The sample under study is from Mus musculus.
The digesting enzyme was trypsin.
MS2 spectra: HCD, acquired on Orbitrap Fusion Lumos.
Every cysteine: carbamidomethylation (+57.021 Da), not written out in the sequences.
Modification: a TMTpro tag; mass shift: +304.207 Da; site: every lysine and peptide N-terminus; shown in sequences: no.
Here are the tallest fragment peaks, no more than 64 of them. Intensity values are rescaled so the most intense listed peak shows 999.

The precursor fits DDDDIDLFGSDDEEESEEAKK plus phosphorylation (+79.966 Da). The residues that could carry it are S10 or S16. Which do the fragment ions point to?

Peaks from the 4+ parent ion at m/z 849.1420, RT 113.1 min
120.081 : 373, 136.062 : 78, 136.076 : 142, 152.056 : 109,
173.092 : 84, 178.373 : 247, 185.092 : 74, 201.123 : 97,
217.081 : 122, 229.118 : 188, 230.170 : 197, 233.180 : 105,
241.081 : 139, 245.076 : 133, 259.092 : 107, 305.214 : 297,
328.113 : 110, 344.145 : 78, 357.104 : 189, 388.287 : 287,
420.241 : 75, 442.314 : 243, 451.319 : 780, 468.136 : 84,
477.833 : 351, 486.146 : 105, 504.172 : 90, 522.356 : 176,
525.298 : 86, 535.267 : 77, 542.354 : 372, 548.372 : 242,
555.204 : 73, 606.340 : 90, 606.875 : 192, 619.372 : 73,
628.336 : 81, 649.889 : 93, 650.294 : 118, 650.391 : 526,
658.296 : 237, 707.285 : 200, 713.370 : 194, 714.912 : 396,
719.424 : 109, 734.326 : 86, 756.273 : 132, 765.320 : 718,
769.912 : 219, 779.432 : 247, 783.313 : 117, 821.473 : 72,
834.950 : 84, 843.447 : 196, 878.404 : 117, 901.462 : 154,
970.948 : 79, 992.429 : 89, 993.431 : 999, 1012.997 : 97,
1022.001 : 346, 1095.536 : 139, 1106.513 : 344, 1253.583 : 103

The modification must be on S10, not on S16, to fit y6++ at 650.391, y7++ at 714.912 and y8++ at 779.432. Localized to S10: DDDDIDLFGS(ph)DDEEESEEAKK.

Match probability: 99%
Ion assignments:
y1: 451.319
y2++: 442.314
y3++: 477.833
y4++: 542.354
y5++: 606.875
y6++: 650.391
y7++: 714.912
y8++: 779.432
y10++: 901.462
b1: 420.241
b2: 535.267
b3: 650.294
b4: 765.320
b5: 878.404
b6: 993.431
b7: 1106.513
b8: 1253.583
y9-H2O++: 834.950
y13-H3PO4++: 1022.001
y14-H3PO4++: 1095.536
int DI-CO: 201.123
int ES: 217.081
int DI: 229.118
int EE-H2O: 241.081
int DE: 245.076
int EE: 259.092
int DDI: 344.145
imm F: 120.081
tag ion: 305.214